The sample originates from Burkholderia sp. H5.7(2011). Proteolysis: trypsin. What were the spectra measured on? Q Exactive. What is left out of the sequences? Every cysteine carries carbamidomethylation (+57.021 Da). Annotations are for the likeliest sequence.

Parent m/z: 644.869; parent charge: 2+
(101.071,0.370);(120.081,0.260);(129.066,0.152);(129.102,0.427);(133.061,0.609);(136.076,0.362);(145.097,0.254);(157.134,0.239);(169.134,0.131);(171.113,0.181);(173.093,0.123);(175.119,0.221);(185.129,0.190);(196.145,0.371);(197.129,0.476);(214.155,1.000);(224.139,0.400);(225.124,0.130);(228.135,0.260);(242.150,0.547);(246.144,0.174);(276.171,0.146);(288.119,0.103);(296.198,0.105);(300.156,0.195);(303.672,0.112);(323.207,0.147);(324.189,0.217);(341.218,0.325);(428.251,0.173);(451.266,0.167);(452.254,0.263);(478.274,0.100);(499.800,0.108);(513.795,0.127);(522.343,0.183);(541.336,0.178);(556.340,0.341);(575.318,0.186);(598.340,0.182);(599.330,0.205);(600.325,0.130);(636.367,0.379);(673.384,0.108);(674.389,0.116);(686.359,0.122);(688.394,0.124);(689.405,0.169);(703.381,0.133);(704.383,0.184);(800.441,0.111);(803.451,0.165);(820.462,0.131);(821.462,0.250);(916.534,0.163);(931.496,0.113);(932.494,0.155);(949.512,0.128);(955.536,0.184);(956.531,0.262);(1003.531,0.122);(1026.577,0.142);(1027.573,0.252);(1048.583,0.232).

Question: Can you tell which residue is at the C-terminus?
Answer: That is glycine (G).

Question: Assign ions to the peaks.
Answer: y2 +GG at 133.061; y3 +L at 246.144; y7 at 673.384; y8 +F at 820.462; b2 +QL at 242.150; b3 +V at 341.218; y3-H2O at 228.135; y9-NH3 at 931.496; b2-H2O at 224.139; b2-NH3 at 225.124; b3-H2O at 323.207; b3-NH3 at 324.189; b4-H2O at 451.266; b4-NH3 at 452.254; b5-H2O at 598.340; b5-NH3 at 599.330; b8-NH3 at 955.536; b8-NH3^2+ at 478.274; b9-NH3 at 1026.577; b9-NH3^2+ at 513.795; a1 at 101.071; a2 at 214.155; internal-AL-CO at 157.134; internal-LG at 171.113; internal-AL at 185.129; internal-FK at 276.171; internal-LDA at 300.156; internal-KLDA at 428.251; imm. F at 120.081

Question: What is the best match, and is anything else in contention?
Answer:
1) QLVQFKLDALGG - confident

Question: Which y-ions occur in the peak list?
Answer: y2, y3, y7 and y8.

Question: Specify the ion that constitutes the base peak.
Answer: Assignment for m/z 214.155: a2, i.e. the first 2 residues (QL), charge 1+, minus CO.

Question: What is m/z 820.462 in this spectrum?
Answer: m/z 820.462 is y8: the last 8 residues (FKLDALGG), charge 1+.

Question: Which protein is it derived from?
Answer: Tetratricopeptide repeat family protein (DM43_3771, A0AA88Z3I1, Burkholderia cepacia), residues 198 to 209; the same sequence is also encoded elsewhere (other genes: 5).